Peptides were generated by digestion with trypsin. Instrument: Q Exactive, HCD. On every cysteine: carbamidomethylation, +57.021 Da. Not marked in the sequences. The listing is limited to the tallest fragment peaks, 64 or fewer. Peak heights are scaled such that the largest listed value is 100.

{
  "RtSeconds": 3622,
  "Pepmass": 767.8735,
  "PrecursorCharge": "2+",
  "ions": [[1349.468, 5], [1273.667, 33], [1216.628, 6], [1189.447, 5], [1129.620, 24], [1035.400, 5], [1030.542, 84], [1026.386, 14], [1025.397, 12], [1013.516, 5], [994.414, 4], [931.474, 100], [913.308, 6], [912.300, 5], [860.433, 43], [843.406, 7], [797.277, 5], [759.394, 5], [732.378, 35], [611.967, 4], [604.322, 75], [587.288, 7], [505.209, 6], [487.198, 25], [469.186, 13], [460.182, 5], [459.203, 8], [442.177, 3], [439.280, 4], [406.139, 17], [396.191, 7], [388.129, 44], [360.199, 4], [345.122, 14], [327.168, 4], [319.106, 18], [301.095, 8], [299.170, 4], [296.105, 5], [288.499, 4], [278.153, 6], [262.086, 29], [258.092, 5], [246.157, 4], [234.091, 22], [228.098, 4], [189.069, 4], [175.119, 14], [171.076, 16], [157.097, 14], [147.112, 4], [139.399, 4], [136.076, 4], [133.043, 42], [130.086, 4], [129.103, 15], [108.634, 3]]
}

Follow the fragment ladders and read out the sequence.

Given a precursor m/z of 767.8735 and a charge of 2+, the neutral mass equals 1533.732 Da.

Beginning at water plus a proton (19.018), read the y ions from the C-terminus:
y1 175.119: +156.101 = R
y2 246.157: +71.038 = A
y? 360.199: +114.042 = perhaps N, or G + G
y? 604.322: +244.123 = tentatively F + P, or L/I + M, order unknown
y? 732.378: +128.056 = Q
y? 860.433: +128.055 = Q
y? 931.474: +71.041 = A
y? 1030.542: +99.068 = V
y? 1129.620: +99.078 = V
y? 1273.667: +144.047 = tentatively G + S, order unknown
Intact peptide (MH+) less the final y ion: 261.07 = tentatively C(+57.02) + T, or M(+15.99) + N, order unknown

b series read N-terminus first; origin at a proton (1.007):
b2 262.086: +261.079 = tentatively C(+57.02) + T, or M(+15.99) + N, order unknown
b3 319.106: +57.020 = G
b4 406.139: +87.033 = S
b5 505.209: +99.070 = V

Result: <gap 261.079>GSVVAQQ<gap 244.123><gap 114.042>AR, incomplete where a mass is shown.

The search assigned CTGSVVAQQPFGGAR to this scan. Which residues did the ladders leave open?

261.079 Da is C(cam)T, whose residues add up to 261.078.
244.123 Da is PF, whose residues add up to 244.121.
114.042 Da is GG, whose residues add up to 114.043.
The peptide's calculated mass is 1533.736 Da.

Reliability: near certain, 99%
Ions assigned: [(931.474, "y9"), (1030.542, "y10"), (604.322, "y6"), (388.129, "b4-H2O"), (860.433, "y8"), (133.043, "a1"), (732.378, "y7"), (1273.667, "y13"), (262.086, "b2"), (487.198, "b5-H2O"), (1129.620, "y11"), (234.091, "a2"), (319.106, "b3"), (406.139, "b4"), (175.119, "y1"), (301.095, "b3-H2O"), (587.288, "y6-NH3"), (843.406, "y8-NH3"), (505.209, "b5"), (1216.628, "y12"), (1013.516, "y10-NH3"), (360.199, "y4"), (299.170, "int VAQ"), (246.157, "y2")]
Further peaks fit a co-eluting peptide: SPCYIDEDCDMK, charge 2, m/z 766.79; its peaks: y1 147.112, y2 278.153, b3 345.122, y6 797.277, y7 912.300, y8 1025.397